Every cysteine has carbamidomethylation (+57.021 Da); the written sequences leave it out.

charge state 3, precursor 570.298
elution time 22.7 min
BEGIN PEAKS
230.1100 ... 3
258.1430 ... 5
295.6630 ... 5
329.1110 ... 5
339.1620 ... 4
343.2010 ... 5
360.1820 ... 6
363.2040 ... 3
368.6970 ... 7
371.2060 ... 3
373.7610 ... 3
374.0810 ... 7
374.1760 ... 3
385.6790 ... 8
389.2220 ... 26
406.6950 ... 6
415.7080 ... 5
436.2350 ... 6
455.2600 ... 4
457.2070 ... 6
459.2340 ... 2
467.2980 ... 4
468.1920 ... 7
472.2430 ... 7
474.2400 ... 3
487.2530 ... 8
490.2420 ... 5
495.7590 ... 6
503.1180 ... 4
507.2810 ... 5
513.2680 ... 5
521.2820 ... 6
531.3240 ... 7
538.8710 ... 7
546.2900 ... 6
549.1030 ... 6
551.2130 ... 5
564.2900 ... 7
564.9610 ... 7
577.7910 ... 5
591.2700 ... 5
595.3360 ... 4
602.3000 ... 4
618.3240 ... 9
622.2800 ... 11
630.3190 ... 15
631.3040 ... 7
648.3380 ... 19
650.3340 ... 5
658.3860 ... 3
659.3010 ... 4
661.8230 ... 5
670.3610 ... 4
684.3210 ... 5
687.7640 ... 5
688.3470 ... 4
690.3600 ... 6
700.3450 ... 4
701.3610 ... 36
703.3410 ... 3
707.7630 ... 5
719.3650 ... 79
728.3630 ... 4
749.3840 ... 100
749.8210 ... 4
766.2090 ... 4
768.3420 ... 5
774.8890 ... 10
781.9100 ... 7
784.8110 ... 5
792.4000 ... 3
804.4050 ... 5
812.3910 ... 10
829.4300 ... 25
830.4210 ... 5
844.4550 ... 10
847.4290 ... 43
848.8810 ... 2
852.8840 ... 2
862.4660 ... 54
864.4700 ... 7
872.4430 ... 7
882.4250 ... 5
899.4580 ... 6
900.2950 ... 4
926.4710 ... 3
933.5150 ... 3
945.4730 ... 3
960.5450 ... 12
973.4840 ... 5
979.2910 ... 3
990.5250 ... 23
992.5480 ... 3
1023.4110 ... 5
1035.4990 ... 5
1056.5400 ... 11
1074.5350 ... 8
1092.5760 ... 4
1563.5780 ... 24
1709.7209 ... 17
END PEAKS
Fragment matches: 749.3840 [y6] | 719.3650 [b6] | 862.4660 [y7] | 847.4290 [b7] | 701.3610 [b6-H2O] | 389.2220 [b3] | 990.5250 [y8] | 648.3380 [y5] | 630.3190 [y5-H2O] | 844.4550 [y7-H2O] | 618.3240 [b5] | 487.2530 [y8-NH3^2] | 1074.5350 [y9-NH3] | 631.3040 [y5-NH3] | 472.2430 [b8-NH3^2] | 564.2900 [precursor-H2O^3] | 546.2900 [y9^2] | 415.7080 [b7-NH3^2] | 258.1430 [y2-H2O] | 474.2400 [ITQM internal] | 374.1760 [MLE internal] | 371.2060 [b3-H2O]
Match: KPYTQTQITQMLEK (99%)
Mods: none | Matched intensity: 51% | Bonds covered: 6 of 13 | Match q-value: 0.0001 | Precursor neutral mass: 1707.872 Da | Residues whose order the peaks leave open: K1-Y3, T4-Q5, Q10-K14

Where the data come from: The sample was obtained from Periconia digitata. Recorded for this sample: strain: Y3 (CNCM I-4278); material: mycelium. The proteins were cleaved with trypsin. Analysis was carried out on timsTOF Pro.